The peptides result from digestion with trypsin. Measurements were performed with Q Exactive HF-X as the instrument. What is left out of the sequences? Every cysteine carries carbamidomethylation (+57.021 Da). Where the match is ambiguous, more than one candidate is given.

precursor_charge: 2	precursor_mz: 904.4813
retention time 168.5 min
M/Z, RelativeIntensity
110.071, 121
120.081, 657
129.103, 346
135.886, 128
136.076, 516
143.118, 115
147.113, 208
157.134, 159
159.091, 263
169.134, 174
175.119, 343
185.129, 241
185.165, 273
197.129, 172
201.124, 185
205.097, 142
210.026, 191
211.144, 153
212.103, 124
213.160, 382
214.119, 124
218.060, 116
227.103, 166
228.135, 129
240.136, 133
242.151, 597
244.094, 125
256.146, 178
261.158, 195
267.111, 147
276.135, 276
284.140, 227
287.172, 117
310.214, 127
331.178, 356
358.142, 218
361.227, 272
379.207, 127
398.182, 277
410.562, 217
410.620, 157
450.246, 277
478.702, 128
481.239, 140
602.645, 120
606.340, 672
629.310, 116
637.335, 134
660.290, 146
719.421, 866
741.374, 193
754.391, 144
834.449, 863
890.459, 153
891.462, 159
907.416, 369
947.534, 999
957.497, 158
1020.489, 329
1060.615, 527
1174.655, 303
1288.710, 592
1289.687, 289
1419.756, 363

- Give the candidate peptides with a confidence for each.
  IAGFMNNLIDIGVAGFR
Confidence: 99%
Alternatives: -

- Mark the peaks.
  947.534: y_9 | 719.421: y_7 | 834.449: y_8 | 606.340: y_6 | 120.081: immonium F | 242.151: b_3 | 1288.710: y_12 | 1060.615: y_10 | 1419.756: y_13 | 175.119: y_1 | 1174.655: y_11 | 450.246: y_4 | 276.135: int AGF | 185.129: b_2 | 157.134: a_2 | 957.497: b_9-NH3 | 205.097: int GF | 228.135: int NL | 379.207: y_3

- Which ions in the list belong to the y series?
  y1, y3, y4, y6, y7, y8, y9, y10, y11, y12 and y13.

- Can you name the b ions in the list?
  b2 and b3.

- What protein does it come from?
  alpha-amylase (DPMN_072144, A0A9D4BWN8, Dreissena polymorpha), residues 197 to 213.